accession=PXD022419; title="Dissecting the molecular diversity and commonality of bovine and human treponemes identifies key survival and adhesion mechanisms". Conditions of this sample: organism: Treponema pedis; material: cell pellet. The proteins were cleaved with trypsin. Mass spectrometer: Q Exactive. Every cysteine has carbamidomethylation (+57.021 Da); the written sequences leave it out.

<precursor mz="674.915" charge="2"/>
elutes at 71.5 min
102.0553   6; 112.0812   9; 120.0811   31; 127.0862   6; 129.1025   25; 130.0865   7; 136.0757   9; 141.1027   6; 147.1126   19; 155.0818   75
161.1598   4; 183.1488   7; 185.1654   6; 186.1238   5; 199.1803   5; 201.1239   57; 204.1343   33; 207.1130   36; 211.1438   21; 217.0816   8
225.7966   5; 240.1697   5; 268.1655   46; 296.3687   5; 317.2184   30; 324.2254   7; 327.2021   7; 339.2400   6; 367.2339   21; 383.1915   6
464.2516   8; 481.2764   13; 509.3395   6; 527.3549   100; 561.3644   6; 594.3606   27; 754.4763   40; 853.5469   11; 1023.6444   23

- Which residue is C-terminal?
  Residue: lysine (K).

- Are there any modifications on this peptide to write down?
  No reportable modification.

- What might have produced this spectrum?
  1) DIPGLVNIPILGK, 0.99

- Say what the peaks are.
  127.0862  PG-CO internal
129.1025  y1-H2O
130.0865  y1-NH3
147.1126  y1
155.0818  PG internal
183.1488  IP-CO internal
186.1238  y2-H2O
201.1239  a2
204.1343  y2
211.1438  IP internal
268.1655  IPG internal
317.2184  y3
324.2254  IPI internal
327.2021  LVN internal
367.2339  PGLV internal
383.1915  b4
481.2764  PGLVN internal
527.3549  y5
594.3606  PGLVNI internal
754.4763  y7
853.5469  y8
1023.6444  y10

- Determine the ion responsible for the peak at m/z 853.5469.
  The signal at m/z 853.5469 corresponds to y8, namely the last 8 residues (VNIPILGK), charge 1+.